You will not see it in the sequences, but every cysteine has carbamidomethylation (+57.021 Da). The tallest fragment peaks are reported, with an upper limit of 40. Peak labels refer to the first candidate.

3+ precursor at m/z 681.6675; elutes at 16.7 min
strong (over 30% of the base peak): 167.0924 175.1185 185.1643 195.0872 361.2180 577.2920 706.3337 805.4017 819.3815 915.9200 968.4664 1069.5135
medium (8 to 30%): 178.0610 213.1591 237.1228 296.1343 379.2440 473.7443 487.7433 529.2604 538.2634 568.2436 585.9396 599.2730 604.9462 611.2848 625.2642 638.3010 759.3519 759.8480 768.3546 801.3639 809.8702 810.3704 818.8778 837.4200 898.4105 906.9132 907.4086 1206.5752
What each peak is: 175.12 -> y1; 361.22 -> y3; 577.29 -> y5; 706.33 -> y6; 805.40 -> y7; 968.47 -> y8; 1069.51 -> y9; 1206.58 -> y10; 768.35 -> y13^2+; 818.88 -> y14^2+; 915.92 -> y16^2+; 213.16 -> b2; 837.42 -> b8; 487.74 -> b9^2+; 538.26 -> b10^2+; 759.35 -> y13-18^2+; 759.85 -> y13-17^2+; 809.87 -> y14-18^2+; 810.37 -> y14-17^2+; 906.91 -> y16-18^2+; 907.41 -> y16-17^2+; 529.26 -> b10-18^2+; 611.28 -> b11-17^2+; 185.16 -> a2; 167.09 -> internal GH-28; 195.09 -> internal GH; 296.13 -> internal GHT; 819.38 -> y14^2+ isotope
Rank 1: LVGHTSQNHTYVETDSVR [confident, 99%]
Modified residues: none; Elemental formula: C86H135N27O31; Calculated mass: 2041.9817 Da; Error: -0.5 ppm; Intensity explained: 85%; Backbone bonds with an ion: 11 of 17; Organism: Phaeodactylum tricornutum; Residues whose order the peaks leave open: L1-V2, G3-H4, S6-N8, T14-D15, S16-V17

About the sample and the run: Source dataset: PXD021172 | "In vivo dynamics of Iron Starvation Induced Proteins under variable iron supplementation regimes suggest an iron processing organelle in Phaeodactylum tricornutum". The sample was sourced from Phaeodactylum tricornutum. The sample: material: cells. Digestion protease: trypsin. Spectra from Q Exactive Plus.